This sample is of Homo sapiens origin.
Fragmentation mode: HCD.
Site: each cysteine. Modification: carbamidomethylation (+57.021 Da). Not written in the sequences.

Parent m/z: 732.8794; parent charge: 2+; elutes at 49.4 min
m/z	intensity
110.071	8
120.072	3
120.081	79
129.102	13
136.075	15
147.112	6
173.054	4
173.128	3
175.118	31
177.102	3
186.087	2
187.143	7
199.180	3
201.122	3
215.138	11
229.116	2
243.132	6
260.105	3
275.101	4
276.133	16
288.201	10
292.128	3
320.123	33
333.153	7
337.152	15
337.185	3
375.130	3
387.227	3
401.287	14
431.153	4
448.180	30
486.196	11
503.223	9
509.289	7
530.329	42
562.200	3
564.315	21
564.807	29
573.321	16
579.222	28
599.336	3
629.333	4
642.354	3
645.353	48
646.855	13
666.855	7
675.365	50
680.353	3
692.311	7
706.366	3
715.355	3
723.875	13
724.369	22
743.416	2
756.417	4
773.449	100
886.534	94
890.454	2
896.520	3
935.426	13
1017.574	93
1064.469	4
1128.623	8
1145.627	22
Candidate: DGFQMIKDELLR
Match probability: 0.99
PTMs: none
Chemical formula: C64H105N17O20S
Calculated monoisotopic mass: 1463.7442 Da
Mass error: -0.0 ppm
Intensity explained: 86%
Bond coverage: 11 of 11
Source protein: 5'-nucleotidase (NT5E, P21589)
Organism: Homo sapiens
Fragment assignments: {"773.45": "y6", "886.53": "y7", "1017.57": "y8", "120.08": "imm(F)", "675.37": "y11^2", "645.35": "y5", "530.33": "y4", "320.12": "b3", "175.12": "y1", "448.18": "b4", "564.81": "y9-17^2", "579.22": "b5", "724.37": "parent-17^2", "1145.63": "y9", "564.32": "y9-18^2", "573.32": "y9^2", "276.13": "internal FQ", "401.29": "y3", "723.88": "parent-18^2", "646.86": "y10^2", "935.43": "b8", "215.14": "internal EL-28", "288.20": "y2", "333.15": "internal GFQ", "666.86": "y11-17^2", "509.29": "y8^2", "692.31": "b6", "243.13": "internal EL", "173.05": "b2", "1064.47": "b9", "431.15": "b4-17", "756.42": "y6-17", "562.20": "b5-17", "292.13": "a3", "387.23": "y6^2", "260.11": "internal QM"}